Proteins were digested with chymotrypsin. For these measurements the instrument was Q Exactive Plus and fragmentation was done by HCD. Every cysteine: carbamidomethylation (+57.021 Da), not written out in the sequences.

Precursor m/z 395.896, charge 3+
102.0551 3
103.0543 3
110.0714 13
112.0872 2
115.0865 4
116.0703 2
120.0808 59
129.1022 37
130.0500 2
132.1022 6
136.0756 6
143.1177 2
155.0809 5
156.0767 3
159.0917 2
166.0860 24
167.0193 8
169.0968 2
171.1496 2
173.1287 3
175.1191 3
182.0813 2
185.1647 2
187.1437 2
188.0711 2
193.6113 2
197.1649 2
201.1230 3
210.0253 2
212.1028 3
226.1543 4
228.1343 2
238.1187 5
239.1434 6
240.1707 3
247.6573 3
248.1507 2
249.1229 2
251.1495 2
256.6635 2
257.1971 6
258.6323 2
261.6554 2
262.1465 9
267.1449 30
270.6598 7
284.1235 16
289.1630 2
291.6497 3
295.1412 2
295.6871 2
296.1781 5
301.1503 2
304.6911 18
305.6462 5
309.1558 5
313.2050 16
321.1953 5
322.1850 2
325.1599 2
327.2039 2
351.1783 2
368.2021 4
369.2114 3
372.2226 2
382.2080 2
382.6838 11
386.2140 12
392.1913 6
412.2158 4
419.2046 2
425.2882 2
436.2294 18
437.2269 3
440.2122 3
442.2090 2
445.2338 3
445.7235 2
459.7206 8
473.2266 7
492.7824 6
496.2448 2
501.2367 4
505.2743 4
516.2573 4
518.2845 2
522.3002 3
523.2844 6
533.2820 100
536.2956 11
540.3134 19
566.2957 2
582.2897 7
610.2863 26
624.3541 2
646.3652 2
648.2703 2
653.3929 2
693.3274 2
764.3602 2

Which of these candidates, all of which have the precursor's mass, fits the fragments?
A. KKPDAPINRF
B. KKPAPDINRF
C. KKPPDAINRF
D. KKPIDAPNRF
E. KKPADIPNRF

KKPADIPNRF, candidate E. Compare the matched b and y ions: 8 for A, 6 for B, 6 for C, 9 for D and 13 for E.

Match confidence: 0.99
Marked peaks:
- 112.0872: Imm-R-NH3
- 120.0808: Imm-F
- 129.1022: b2++
- 166.0860: y1
- 169.0968: int(PA)
- 212.1028: int(PN)
- 226.1543: int(KP)
- 240.1707: b2-NH3
- 257.1971: b2
- 258.6323: y4-NH3++
- 261.6554: b5-H2O++
- 262.1465: b5-NH3++
- 267.1449: y4++
- 270.6598: b5++
- 284.1235: int(PAD)
- 322.1850: y2
- 327.2039: b6++
- 368.2021: int(PNR)
- 412.2158: int(KPAD)
- 419.2046: y3-NH3
- 425.2882: b4
- 436.2294: y3
- 440.2122: int(DIPN)
- 516.2573: y4-NH3
- 522.3002: b5-H2O
- 523.2844: b5-NH3
- 533.2820: y4
- 540.3134: b5
- 646.3652: y5
- 653.3929: b6